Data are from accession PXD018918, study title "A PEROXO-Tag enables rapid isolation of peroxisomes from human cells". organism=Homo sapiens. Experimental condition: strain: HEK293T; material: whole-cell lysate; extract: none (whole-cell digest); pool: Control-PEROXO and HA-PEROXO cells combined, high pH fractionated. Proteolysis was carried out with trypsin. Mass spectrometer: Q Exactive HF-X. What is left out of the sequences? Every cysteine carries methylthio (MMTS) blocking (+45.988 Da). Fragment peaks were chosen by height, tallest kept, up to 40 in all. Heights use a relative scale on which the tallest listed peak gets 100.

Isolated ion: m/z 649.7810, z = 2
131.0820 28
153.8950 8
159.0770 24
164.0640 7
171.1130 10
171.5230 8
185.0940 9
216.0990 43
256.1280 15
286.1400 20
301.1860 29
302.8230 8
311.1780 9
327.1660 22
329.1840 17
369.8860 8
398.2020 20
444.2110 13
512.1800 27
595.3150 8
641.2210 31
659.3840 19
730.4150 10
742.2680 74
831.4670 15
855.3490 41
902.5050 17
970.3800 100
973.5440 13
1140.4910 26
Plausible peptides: {"SAGLDLTEMCGR": "99%"}
Mods: only the fixed ones | Molecular formula: C50H87N15O19S3 | Calculated monoisotopic mass: 1297.5465 Da | Precursor error: +0.7 ppm | Share of listed intensity explained: 71% | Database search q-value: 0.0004 | Protein match: Enoyl-CoA delta isomerase 1, mitochondrial (ECI1, P42126) | Location: 105-116 | Taxon: Homo sapiens | Neutral mass: 1297.547 Da | Order not shown by the fragments: S1-A2, M9-R12
Fragment ions:
- 512.1800: y4
- 641.2210: y5
- 742.2680: y6
- 855.3490: y7
- 970.3800: y8
- 1140.4910: y10
- 159.0770: b2
- 216.0990: b3
- 329.1840: b4
- 444.2110: b5
- 131.0820: a2
- 301.1860: a4
- 171.1130: GL internal
- 286.1400: GLD internal